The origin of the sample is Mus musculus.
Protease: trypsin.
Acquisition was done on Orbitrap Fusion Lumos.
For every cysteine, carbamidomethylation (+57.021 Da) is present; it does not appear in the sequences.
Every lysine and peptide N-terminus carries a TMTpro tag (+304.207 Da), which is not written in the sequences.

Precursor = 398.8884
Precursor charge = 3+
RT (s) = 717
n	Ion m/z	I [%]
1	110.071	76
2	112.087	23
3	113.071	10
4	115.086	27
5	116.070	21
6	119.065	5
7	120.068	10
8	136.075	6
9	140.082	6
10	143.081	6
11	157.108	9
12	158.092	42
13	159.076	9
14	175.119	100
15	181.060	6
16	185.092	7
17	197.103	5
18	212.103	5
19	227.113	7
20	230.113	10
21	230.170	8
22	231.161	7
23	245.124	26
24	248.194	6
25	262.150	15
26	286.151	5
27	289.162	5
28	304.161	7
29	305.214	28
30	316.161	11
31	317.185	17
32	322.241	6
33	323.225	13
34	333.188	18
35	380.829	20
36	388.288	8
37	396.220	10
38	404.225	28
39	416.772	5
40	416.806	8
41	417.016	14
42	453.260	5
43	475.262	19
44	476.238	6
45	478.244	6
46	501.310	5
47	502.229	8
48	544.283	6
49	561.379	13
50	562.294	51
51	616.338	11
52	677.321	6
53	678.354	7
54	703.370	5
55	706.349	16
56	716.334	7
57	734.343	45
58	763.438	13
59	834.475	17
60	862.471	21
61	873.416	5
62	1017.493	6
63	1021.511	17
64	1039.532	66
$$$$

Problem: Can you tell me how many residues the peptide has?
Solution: 9 residues in total.

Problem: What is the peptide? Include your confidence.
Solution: RGDSAAASR (near certain)

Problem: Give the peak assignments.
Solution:
175.119  y1
562.294  y6
734.343  y8
158.092  y1-17
404.225  y4
305.214  whole tag
115.086  AA-28 internal
245.124  y2-17
112.087  immonium R-17
862.471  b6
475.262  y5
333.188  y3
834.475  a6
317.185  b3^2
262.150  y2
616.338  b3-17
316.161  y3-17
396.220  b5^2
230.113  SAA internal
157.108  y1-18
159.076  SA internal
716.334  y8-18
231.161  b1^2
143.081  AA internal
544.283  y6-18
677.321  y7
212.103  SAA-18 internal
703.370  b4-17
501.310  b2-17

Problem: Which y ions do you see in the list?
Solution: y1, y2, y3, y4, y5, y6, y7 and y8.